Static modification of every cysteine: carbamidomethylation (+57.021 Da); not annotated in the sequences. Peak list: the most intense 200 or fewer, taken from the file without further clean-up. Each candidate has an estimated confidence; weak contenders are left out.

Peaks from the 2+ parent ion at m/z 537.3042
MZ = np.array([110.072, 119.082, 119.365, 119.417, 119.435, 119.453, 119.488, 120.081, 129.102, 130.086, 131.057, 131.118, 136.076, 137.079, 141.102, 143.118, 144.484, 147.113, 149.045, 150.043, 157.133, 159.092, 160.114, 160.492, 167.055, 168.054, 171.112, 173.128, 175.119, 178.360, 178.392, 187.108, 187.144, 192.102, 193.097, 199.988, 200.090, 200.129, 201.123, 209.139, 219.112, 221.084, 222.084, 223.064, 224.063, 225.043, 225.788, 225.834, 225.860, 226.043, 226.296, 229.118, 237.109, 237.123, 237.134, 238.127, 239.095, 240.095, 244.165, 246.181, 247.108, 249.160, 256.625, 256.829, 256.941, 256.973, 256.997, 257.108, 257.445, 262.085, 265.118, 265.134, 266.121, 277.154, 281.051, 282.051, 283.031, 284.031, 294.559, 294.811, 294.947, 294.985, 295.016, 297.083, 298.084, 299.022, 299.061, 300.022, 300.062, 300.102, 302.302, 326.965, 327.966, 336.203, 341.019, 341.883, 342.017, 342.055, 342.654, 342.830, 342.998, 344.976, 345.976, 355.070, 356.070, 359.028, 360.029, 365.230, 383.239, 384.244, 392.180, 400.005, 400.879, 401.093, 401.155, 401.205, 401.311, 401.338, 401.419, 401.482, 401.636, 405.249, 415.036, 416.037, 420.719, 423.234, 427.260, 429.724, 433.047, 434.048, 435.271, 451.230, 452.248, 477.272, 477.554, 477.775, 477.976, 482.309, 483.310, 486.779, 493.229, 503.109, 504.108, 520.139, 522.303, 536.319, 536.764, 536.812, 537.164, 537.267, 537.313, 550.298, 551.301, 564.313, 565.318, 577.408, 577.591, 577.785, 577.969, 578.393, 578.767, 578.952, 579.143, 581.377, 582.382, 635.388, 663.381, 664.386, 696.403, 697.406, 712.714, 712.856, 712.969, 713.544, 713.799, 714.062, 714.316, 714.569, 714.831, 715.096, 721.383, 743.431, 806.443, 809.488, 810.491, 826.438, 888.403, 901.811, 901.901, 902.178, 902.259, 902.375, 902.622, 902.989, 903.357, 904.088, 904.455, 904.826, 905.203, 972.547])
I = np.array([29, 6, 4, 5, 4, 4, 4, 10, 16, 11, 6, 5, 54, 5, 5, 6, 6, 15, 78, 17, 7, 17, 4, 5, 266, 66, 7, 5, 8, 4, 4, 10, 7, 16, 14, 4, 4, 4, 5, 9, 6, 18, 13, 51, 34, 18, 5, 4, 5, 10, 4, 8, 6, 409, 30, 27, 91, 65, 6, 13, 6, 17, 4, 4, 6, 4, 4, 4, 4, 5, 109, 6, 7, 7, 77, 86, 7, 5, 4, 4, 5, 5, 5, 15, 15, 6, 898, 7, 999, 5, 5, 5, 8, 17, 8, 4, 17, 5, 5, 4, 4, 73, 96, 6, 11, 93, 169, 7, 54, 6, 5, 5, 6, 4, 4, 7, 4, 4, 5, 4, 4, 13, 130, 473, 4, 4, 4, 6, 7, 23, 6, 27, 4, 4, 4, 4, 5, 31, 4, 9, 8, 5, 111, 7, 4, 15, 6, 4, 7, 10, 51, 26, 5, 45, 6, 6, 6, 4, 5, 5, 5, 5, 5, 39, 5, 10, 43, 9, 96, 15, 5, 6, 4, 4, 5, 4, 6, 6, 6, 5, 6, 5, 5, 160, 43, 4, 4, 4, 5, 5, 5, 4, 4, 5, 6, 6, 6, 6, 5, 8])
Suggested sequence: TYLDVVHVK
Estimated confidence: almost certain, 99%
Modified residues: none; Chemical formula: C50H80N12O14; Mass error: +2.0 ppm; Matched intensity: 19%; Cleavages seen: 8 of 8; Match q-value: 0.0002; From protein: DNA replication licensing factor MCM4 (A0A0F7SNT7); Organism: Phaffia rhodozyma; Observed mass: 1072.594 Da; Order not fixed by the main ion series: none
Marked peaks:
110.072  immonium H
129.102  y1-H2O+
130.086  y1-NH3+
136.076  immonium Y
137.079  immonium Y isotope
147.113  y1+
237.123  a2+
238.127  a2+ isotope
246.181  y2+
247.108  b2-H2O+
265.118  b2+
266.121  b2+ isotope
365.230  y3-H2O+
383.239  y3+
384.244  y3+ isotope
405.249  y7++
482.309  y4+
483.310  y4+ isotope
486.779  y8++
493.229  b4+
581.377  y5+
582.382  y5+ isotope
696.403  y6+
697.406  y6+ isotope
809.488  y7+
810.491  y7+ isotope
972.547  y8+

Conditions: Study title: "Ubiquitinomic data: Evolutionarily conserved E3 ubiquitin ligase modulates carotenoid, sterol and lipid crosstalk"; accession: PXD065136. The sample was sourced from Phaffia rhodozyma. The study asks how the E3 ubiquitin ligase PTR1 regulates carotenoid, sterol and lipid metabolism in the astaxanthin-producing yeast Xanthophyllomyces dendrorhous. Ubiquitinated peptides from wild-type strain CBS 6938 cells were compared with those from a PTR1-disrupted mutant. The sample: strain: CBS 6938; genotype: wild type; material: cells; time: 12 h culture; extract: K-ε-GG ubiquitin remnant peptide enrichment. Peptides were generated by digestion with trypsin. MS2 spectra: HCD, acquired on Q Exactive HF-X.